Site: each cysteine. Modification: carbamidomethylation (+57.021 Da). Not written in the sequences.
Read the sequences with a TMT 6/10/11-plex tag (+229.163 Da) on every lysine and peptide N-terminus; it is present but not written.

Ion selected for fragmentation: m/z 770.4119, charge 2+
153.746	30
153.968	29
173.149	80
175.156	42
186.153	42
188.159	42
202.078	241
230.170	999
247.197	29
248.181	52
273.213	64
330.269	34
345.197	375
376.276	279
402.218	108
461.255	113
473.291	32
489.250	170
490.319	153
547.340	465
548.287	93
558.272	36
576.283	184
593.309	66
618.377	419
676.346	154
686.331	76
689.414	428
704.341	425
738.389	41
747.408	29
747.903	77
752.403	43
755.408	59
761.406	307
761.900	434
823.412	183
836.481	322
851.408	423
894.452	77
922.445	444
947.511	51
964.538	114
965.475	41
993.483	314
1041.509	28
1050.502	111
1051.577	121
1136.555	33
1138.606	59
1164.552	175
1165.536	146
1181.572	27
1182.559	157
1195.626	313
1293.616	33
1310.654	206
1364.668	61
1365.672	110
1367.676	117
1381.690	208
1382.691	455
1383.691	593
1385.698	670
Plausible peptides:
  DGSSQFAAGNK (confidence 0.99)
Modifications: only the fixed ones
Molecular formula: C60[13C]8H108N16[15N]2O22
Monoisotopic mass: 1538.8095 Da
Bond coverage: 10 of 10
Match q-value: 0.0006
Protein: SusC/RagA family TonB-linked outer membrane protein (EU348_03050, A0A411DIJ2)
Observed mass: 1538.809 Da
Fragment matches: 376.276: y1, 490.319: y2, 547.340: y3, 618.377: y4, 689.414: y5, 836.481: y6, 964.538: y7, 1051.577: y8, 1138.606: y9, 1195.626: y10, 345.197: b1, 402.218: b2, 489.250: b3, 576.283: b4, 704.341: b5, 851.408: b6, 922.445: b7, 993.483: b8, 1050.502: b9, 1164.552: b10, 473.291: y2-NH3, 947.511: y7-NH3, 558.272: b4-H2O, 686.331: b5-H2O, 461.255: a3, 548.287: a4, 676.346: a5, 823.412: a6, 894.452: a7, 1136.555: a10, 761.406: parent-H2O(2+), 761.900: parent-NH3(2+), 230.170: intact tag

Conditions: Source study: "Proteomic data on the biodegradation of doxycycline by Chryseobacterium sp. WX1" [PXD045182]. This one is from Chryseobacterium sp. P567. Cells lysed in 8 M urea/1% SDS with sonication, BCA quantified, reduced, alkylated, digested; peptides TMT-labelled, pooled, fractionated by high-pH C18 UPLC; fractions analysed on Orbitrap Exploris 480. Experimental condition: strain: WX1; material: cells; time: 24 h; medium: doxycycline degradation medium. Cleavage enzyme: trypsin. Instrument: Orbitrap Exploris 480, HCD.